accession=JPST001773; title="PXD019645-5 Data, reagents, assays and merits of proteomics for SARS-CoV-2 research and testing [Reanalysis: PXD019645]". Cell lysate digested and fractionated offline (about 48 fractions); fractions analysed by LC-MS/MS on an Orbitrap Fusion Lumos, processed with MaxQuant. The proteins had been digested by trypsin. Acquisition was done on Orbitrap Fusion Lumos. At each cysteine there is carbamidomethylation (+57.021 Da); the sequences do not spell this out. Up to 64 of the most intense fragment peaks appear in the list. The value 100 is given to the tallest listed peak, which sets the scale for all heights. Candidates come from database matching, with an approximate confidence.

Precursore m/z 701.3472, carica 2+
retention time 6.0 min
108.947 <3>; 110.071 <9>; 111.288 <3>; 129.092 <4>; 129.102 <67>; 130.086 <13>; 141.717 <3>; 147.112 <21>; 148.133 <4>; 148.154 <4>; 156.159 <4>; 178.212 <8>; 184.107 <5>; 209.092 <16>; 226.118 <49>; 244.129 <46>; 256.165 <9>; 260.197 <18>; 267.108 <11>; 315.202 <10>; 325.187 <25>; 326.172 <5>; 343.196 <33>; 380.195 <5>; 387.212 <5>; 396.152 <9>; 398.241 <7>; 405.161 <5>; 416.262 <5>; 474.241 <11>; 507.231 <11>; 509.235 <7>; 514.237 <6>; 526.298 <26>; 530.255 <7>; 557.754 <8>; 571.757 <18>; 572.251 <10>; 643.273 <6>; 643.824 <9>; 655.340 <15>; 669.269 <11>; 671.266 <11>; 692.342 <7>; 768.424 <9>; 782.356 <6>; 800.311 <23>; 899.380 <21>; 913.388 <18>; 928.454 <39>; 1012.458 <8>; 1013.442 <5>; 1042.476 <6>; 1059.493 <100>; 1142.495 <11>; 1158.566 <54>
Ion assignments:
110.07: H immonium
129.10: y1-H2O
130.09: y1-NH3
147.11: y1
226.12: b2-H2O
244.13: b2
260.20: y2
267.11: internal EH
315.20: a3
325.19: b3-H2O
326.17: b3-NH3
343.20: b3
380.20: internal IEH
396.15: internal EHE
405.16: internal MCI
474.24: b4
507.23: b8++
509.24: internal IEHE
526.30: y4
530.26: y8++
571.76: b9++
643.82: y10++
655.34: y5
692.34: p-H2O++
768.42: y6
928.45: y7
1013.44: b8
1042.48: y8-NH3
1059.49: y8
1142.50: b9
1158.57: y9
What it could be:
- DKVMCIEHEIK | 99%
Mods: only the fixed ones | Calculated mass: 1400.6792 Da | Precursor mass error: +0.5 ppm | Explained intensity: 76% | Bond coverage: 10 of 10 | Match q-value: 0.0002 | Observed mass: 1400.680 Da | Residues the ladder does not order: none